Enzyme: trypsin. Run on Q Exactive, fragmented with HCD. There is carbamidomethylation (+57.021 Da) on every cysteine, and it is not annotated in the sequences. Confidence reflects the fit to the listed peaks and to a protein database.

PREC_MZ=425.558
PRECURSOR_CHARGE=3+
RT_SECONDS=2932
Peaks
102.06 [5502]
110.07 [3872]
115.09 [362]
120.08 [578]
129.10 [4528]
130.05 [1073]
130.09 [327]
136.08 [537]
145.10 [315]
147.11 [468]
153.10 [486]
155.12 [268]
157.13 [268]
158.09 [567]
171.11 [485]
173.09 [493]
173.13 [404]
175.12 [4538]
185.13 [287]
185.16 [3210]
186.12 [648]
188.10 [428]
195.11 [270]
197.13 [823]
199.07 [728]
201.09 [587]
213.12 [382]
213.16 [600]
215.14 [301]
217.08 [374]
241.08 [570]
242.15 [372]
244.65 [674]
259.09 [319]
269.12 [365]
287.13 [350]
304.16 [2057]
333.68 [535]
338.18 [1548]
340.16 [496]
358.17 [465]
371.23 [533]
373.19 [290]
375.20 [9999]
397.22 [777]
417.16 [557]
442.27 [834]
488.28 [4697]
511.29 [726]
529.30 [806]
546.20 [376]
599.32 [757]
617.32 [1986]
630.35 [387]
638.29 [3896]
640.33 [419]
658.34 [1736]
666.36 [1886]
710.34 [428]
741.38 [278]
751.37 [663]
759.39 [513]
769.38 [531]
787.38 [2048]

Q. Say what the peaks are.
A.
| m/z | ion |
|---|---|
| 175.12 | y1 +R |
| 304.16 | y2 +E |
| 375.20 | y3 +A |
| 188.10 | y3^2 |
| 488.28 | y4 +I |
| 244.65 | y4^2 |
| 617.32 | y5 +E |
| 371.23 | b3 +KIE |
| 442.27 | b4 +A |
| 529.30 | b5 +S |
| 658.34 | b6 +E |
| 787.38 | b7 +E |
| 158.09 | y1-NH3 |
| 287.13 | y2-NH3 |
| 358.17 | y3-NH3 |
| 599.32 | y5-H2O |
| 213.12 | b4-NH3^2 |
| 511.29 | b5-H2O |
| 640.33 | b6-H2O |
| 769.38 | b7-H2O |
| 630.35 | a6 |
| 759.39 | a7 |
| 157.13 | int. IA-CO |
| 173.09 | int. EA-CO |
| 185.13 | int. IA |
| 199.07 | int. SE-H2O |
| 201.09 | int. EA |
| 217.08 | int. SE |
| 241.08 | int. EE-H2O |
| 259.09 | int. EE |
| 417.16 | int. EASE |
| 102.06 | imm. E |

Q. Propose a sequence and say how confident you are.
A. {"KIEASEEIAER": "99%"}

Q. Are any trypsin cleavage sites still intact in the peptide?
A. Missed sites: 1, after K1.